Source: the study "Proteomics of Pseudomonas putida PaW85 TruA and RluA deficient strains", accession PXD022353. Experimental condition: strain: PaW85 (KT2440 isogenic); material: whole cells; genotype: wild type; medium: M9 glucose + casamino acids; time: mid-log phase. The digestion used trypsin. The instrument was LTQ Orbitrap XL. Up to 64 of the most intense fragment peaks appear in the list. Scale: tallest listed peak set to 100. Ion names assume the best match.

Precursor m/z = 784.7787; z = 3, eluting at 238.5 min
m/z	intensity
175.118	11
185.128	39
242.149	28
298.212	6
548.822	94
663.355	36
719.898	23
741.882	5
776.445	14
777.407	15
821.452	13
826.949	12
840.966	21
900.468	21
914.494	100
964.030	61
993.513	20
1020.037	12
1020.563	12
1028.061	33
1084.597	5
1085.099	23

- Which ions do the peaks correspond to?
  175.118 = y1, 548.822 = y9(2+), 663.355 = y12(2+), 719.898 = y13(2+), 776.445 = y14(2+), 840.966 = y15(2+), 914.494 = y16(2+), 964.030 = y17(2+), 1028.061 = y18(2+), 1084.597 = y19(2+), 185.128 = b2, 298.212 = b3, 242.149 = int LQ

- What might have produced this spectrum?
    ALLQVFELLGGDHPLVGVYRR, secure

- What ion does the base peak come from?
  Ion y16(2+) is the peak at m/z 914.494: the last 16 residues (FELLGGDHPLVGVYRR), charge 2+.

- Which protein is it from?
  Thioredoxin (trx, Q88QI2), residues 263 to 283.

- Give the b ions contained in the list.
  b2 and b3.

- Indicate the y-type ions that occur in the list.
  y1, y9, y12, y13, y14, y15, y16, y17, y18 and y19.